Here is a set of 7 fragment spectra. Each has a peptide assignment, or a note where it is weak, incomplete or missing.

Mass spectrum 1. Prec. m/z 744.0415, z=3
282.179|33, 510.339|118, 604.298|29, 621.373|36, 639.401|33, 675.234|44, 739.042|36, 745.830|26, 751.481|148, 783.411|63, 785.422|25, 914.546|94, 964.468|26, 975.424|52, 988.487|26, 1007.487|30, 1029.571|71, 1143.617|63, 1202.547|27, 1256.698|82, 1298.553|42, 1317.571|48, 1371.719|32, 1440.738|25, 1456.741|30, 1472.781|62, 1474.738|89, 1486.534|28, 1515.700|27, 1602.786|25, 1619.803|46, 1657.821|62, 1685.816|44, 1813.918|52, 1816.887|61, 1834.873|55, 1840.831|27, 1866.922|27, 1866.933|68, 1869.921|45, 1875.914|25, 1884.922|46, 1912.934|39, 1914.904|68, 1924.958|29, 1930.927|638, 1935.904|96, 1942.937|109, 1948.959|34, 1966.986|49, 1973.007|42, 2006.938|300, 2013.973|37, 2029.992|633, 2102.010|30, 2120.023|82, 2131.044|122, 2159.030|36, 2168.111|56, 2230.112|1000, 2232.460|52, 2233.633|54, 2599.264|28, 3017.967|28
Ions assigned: none
Best candidate: none found
Measured neutral mass: 2229.103 Da

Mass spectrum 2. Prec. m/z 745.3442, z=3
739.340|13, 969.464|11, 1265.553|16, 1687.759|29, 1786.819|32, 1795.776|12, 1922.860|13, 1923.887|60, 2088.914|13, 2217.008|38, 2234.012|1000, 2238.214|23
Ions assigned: 969.464 -> y9, 1687.759 -> y16, 1786.819 -> y17 +V, 1923.887 -> y18 +H, 1265.553 -> b11, 739.340 -> precursor-H2O^3, 2234.012 -> precursor
Best candidate: YFHVVIAGPQDSPFEGGTFK with a calcium ion in place of two protons (+37.947 Da); the site is not settled
Match probability: 40%
Next best: other - 60%
Measured neutral mass: 2233.011 Da

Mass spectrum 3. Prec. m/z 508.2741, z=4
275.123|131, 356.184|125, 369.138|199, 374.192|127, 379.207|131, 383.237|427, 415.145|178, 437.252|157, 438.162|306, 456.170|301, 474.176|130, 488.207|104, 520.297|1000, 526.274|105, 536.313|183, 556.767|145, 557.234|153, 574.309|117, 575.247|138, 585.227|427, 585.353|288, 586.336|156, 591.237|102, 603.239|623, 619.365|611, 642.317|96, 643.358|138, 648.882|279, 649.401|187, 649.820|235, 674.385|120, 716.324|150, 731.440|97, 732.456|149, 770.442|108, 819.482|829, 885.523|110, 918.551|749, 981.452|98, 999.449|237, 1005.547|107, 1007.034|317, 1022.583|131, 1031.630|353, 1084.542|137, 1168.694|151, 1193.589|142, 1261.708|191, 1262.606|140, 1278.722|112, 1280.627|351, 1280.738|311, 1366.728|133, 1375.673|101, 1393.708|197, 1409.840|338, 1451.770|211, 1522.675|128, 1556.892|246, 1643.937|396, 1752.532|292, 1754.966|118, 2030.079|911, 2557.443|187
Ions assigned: 383.237 -> y3 +HVK, 520.297 -> y4 +H, 619.365 -> y5 +V, 732.456 -> y6 +L, 819.482 -> y7 +S, 918.551 -> y8 +V, 1031.630 -> y9 +I, 1168.694 -> y10 +H, 648.882 -> y11^2 +Q, 1409.840 -> y12 +I, 1556.892 -> y13 +F, 1643.937 -> y14 +S, 474.176 -> b5, 999.449 -> b9, 556.767 -> b10^2 +I, 649.820 -> b12^2 +VS, 1278.722 -> y11-H2O, 770.442 -> y13-NH3^2, 1754.966 -> y15-H2O, 369.138 -> b4-H2O, 456.170 -> b5-H2O, 603.239 -> b6-H2O, 716.324 -> b7-H2O, 981.452 -> b9-H2O, 1193.589 -> b11-H2O, 1280.627 -> b12-H2O, 1393.708 -> b13-H2O, 2030.079 -> precursor, 275.123 -> int HH, 374.192 -> int VHH, 379.207 -> int IQH, 437.252 -> int HIVS, 526.274 -> int FIQH
Best candidate: ST(-h2o)SESFIQHIVSLVHHVK
Match probability: 35%
Next best: S(-h2o)TSESFIQHIVSLVHHVK - 20%; STS(-h2o)ESFIQHIVSLVHHVK - 20%; STSE(-h2o)SFIQHIVSLVHHVK - 10%
Measured neutral mass: 2029.067 Da

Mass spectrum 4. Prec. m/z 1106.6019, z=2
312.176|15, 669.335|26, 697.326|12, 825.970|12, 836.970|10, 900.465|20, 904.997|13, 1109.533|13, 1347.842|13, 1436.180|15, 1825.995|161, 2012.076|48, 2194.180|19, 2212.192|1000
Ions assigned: 312.176 -> y2 +HR, 1825.995 -> y16, 2012.076 -> y17 +W, 669.335 -> b6, 904.997 -> y16-NH3^2, 2212.192 -> precursor
Best candidate: SLWPGQALSLQVEQLLHHR
Match probability: 60%
Next best: other - 40%
Measured neutral mass: 2211.189 Da

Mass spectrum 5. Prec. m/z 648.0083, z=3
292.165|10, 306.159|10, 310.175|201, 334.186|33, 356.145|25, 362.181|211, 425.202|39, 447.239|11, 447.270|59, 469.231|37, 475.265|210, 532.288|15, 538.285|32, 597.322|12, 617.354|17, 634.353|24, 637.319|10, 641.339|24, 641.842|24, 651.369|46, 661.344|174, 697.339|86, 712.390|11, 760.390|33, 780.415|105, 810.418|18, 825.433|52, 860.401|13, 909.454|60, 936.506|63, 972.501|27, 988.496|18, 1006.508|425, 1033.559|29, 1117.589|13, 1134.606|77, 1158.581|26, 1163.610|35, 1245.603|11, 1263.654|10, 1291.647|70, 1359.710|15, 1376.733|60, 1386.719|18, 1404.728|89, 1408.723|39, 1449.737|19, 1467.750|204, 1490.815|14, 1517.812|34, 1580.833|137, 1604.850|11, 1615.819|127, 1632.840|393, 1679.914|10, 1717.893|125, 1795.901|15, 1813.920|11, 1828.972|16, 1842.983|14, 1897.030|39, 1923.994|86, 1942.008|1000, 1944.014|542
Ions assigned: 310.175 -> y2 +YK, 425.202 -> y3 +D, 538.285 -> y4 +I, 651.369 -> y5 +L, 780.415 -> y6 +E, 909.454 -> y7 +E, 1006.508 -> y8 +P, 1134.606 -> y9 +K, 641.339 -> y10^2 +F, 1467.750 -> y11 +W, 1580.833 -> y12 +L, 1717.893 -> y13 +H, 362.181 -> b3 +(pyro)-EIH, 475.265 -> b4 +L, 661.344 -> b5 +W, 936.506 -> b7 +FK, 1033.559 -> b8 +P, 1291.647 -> b10 +EE, 1404.728 -> b11 +L, 1517.812 -> b12 +I, 1632.840 -> b13 +D, 1795.901 -> b14 +Y, 292.165 -> y2-H2O, 988.496 -> y8-H2O, 1263.654 -> y10-H2O, 1449.737 -> y11-H2O, 637.319 -> b10-H2O^2, 1386.719 -> b11-H2O, 1615.819 -> b13-NH3, 334.186 -> a3, 447.270 -> a4, 1376.733 -> a11, 1604.850 -> a13, 1942.008 -> precursor, 356.145 -> int PEE, 447.239 -> int LWF, 469.231 -> int PEEL, 697.339 -> int PEELID, 641.842 -> y10^2+i
Best candidate: (pyro)-EIHLWFKPEELIDYK
Match probability: 75%
Next best: other - 25%
Measured neutral mass: 1941.003 Da

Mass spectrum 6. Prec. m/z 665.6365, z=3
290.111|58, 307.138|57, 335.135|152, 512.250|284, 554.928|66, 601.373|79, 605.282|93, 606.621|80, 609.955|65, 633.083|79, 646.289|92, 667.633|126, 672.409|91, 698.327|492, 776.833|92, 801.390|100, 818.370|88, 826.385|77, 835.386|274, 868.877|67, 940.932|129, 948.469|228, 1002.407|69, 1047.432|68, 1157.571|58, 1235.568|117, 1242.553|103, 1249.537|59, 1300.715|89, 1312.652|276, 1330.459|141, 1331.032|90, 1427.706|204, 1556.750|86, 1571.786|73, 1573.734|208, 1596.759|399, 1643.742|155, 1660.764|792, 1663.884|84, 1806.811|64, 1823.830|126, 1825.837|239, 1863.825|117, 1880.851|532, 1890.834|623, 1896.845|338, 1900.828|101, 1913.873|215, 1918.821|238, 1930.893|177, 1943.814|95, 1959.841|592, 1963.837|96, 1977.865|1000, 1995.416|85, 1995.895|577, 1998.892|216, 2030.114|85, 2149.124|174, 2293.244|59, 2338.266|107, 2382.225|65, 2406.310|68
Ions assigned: 512.250 -> y3 +FW(diox)K, 698.327 -> y4 +W, 835.386 -> y5 +H, 948.469 -> y6 +I, 1312.652 -> y9 +HQV, 1573.734 -> y11 +M(ox)N, 1660.764 -> y12 +S, 1823.830 -> y13 +Y, 1880.851 -> y14 +G, 940.932 -> y14^2, 335.135 -> b3 +NGY, 1047.432 -> b9, 818.370 -> y5-NH3, 1596.759 -> y12-CH4SO, 1643.742 -> y12-NH3, 1806.811 -> y13-NH3, 1863.825 -> y14-NH3, 307.138 -> a3
Best candidate: NGYSM(ox)NHQVIHWFW(diox)K
Match probability: 85%
Next best: other - 15%
Bonds covered: 9 of 14
Measured neutral mass: 1993.888 Da

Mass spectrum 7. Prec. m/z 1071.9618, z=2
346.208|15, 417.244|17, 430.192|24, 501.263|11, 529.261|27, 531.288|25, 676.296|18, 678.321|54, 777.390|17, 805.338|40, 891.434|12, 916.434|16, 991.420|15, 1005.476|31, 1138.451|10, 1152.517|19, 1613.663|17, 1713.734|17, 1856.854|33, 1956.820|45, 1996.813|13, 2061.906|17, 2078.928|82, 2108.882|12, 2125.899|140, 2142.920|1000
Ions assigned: 346.208 -> y3 +QAK, 417.244 -> y4 +A, 531.288 -> y5 +N, 678.321 -> y6 +M(ox), 777.390 -> y7 +V, 891.434 -> y8 +N, 1005.476 -> y9 +N, 1713.734 -> y14, 1956.820 -> y16 +NE, 430.192 -> b4, 529.261 -> b5 +V, 1138.451 -> b9, 1996.813 -> b17, 501.263 -> a5, 2142.920 -> precursor
Best candidate: SVNEVMEW(diox)MNNVM(ox)NAQAK
Match probability: 40%
Next best: SVNEVM(diox)EWMNNVM(ox)NAQAK - 25%; SVNEVMEWM(diox)NNVM(ox)NAQAK - 25%
Measured neutral mass: 2141.909 Da

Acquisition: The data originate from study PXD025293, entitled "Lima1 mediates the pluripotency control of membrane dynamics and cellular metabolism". Biological source: Mus musculus. Proximity-biotinylated lysates (1 mg) digested with LysC/trypsin; biotinylated peptides enriched with anti-biotin antibody beads; C18 Stage tips; nanoElute C18 90 min gradient; timsTOF Pro positive mode PASEF. Digestion protease: trypsin. Data were collected on timsTOF Pro. Fragments with a clear isotope pattern were recalculated as singly charged ions.